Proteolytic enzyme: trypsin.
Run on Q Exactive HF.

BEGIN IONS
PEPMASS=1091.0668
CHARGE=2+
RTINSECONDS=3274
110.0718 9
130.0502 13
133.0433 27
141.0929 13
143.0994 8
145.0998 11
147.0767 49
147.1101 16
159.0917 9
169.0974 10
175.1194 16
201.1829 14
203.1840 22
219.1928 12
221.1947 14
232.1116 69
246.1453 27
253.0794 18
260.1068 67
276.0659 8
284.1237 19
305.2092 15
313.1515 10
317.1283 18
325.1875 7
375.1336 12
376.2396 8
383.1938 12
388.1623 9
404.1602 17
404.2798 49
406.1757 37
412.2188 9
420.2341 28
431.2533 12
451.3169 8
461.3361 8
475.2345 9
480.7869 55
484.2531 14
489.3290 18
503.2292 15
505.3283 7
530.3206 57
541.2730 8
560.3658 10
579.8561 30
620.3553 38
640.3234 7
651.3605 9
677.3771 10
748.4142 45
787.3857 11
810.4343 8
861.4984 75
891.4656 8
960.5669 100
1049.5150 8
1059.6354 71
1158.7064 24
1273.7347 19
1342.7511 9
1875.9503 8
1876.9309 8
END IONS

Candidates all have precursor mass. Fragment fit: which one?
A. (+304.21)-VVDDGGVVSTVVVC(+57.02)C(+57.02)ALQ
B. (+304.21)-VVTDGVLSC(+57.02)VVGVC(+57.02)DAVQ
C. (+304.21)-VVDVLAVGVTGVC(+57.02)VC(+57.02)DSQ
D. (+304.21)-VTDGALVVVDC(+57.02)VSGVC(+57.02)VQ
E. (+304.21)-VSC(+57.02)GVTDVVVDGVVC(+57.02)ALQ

D, i.e. (+304.21)-VTDGALVVVDC(+57.02)VSGVC(+57.02)VQ. Matched ions (b and y): 3 for A, 3 for B, 2 for C, 13 for D and 2 for E.

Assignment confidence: high
Peak identities:
  130.05 y1-NH3+
  133.04 immonium C(cam)
  147.08 y1+
  232.11 int C(+57.02)V-CO
  246.15 y2+
  260.11 int C(+57.02)V
  276.07 int DC(+57.02)
  317.13 int GVC(+57.02)
  375.13 int VDC(+57.02)
  388.16 y3-H2O+
  404.16 int C(+57.02)VSG
  404.28 b1+
  406.18 y3+
  505.33 b2+
  620.36 b3+
  677.38 b4+
  748.41 b5+
  861.50 b6+
  960.57 b7+
  1059.64 b8+
  1158.71 b9+
  1273.73 b10+